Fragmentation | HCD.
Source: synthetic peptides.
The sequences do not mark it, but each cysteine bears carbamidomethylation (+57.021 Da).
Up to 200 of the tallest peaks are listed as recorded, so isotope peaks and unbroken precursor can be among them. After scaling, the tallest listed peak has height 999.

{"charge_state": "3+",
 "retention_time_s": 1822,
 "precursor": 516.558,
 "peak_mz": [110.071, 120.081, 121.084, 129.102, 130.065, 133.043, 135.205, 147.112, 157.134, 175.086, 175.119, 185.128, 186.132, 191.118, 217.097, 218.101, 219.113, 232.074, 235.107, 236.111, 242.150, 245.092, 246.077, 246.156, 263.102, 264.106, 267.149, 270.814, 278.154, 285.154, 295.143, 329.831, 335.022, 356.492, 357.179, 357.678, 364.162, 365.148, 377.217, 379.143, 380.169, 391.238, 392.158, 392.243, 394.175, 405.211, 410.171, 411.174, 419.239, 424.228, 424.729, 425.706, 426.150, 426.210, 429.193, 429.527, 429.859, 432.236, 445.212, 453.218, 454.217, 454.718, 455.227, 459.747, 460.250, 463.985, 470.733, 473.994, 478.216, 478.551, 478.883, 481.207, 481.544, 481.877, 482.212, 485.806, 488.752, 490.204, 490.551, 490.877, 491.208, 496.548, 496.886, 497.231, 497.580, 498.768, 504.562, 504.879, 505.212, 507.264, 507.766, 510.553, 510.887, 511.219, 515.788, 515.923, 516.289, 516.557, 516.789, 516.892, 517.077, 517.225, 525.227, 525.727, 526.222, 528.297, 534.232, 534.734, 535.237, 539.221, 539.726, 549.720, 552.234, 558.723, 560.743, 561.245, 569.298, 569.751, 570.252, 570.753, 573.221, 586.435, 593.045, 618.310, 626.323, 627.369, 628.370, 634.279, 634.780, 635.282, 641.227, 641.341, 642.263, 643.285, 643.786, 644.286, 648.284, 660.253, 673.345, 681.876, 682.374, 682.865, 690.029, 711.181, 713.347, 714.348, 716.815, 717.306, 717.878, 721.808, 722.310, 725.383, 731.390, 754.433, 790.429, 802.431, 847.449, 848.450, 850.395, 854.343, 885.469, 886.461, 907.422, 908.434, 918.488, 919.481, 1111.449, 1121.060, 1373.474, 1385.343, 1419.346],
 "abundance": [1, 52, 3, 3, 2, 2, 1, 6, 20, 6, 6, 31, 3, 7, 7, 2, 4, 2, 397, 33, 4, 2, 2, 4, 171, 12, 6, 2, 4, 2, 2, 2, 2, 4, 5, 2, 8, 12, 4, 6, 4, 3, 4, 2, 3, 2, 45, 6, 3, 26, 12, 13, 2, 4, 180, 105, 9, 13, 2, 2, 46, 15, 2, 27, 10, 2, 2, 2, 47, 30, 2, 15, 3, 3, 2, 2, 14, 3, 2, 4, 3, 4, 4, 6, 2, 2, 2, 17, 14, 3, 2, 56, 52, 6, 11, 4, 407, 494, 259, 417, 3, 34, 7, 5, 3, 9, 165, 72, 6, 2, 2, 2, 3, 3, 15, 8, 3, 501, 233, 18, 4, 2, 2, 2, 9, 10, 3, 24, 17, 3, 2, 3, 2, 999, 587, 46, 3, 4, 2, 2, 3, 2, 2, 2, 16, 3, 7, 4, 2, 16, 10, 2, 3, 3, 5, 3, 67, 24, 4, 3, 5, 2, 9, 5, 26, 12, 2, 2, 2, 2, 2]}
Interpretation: DFFACGHSGHWAR, 0.99
Chemical formula: C69H90N22O18S
Intensity explained: 80%
Cleavages seen: 11 of 12
Annotation:
643.285 y11++
643.786 y11++ M+1
569.751 y10++
516.557 p+++
516.892 p+++ M+1
235.107 a2
570.252 y10++ M+1
429.193 y11+++
263.102 b2
534.232 y9++
429.527 y11+++ M+1
534.734 y9++ M+1
510.553 p-H2O+++
120.081 imm(F)
510.887 p-H2O+++ M+1
478.216 y12+++
454.217 y8++
644.286 y11++ M+2
410.171 b3
517.225 p+++ M+2
236.111 a2 M+1
478.551 y12+++ M+1
634.279 y11-H2O++
570.753 y10++ M+2
634.780 y11-H2O++ M+1
713.347 y6
481.207 b4
454.718 y8++ M+1
560.743 y10-H2O++
432.236 y3
425.706 y7++
264.106 b2 M+1
907.422 y8
429.859 y11+++ M+2
561.245 y10-H2O++ M+1
191.118 int FA-CO
716.815 y12++
525.227 y9-H2O++
175.119 y1
535.237 y9++ M+2
411.174 b3 M+1
379.143 int FAC
267.149 int FF-CO
511.219 p-H2O+++ M+2
525.727 y9-H2O++ M+1
357.179 y6++
426.210 y7++ M+1
246.156 y2
219.113 int FA
380.169 y10+++
392.158 b3-H2O
569.298 y4
714.348 y6 M+1
558.723 b10++
635.282 y11-H2O++ M+2
121.084 imm(F) M+1
482.212 b4 M+1
478.883 y12+++ M+2
295.143 int FF
232.074 int AC
357.678 y6++ M+1
133.043 imm(C(cam))
245.092 b2-H2O
445.212 y8-H2O++
285.154 y4++
110.071 imm(H)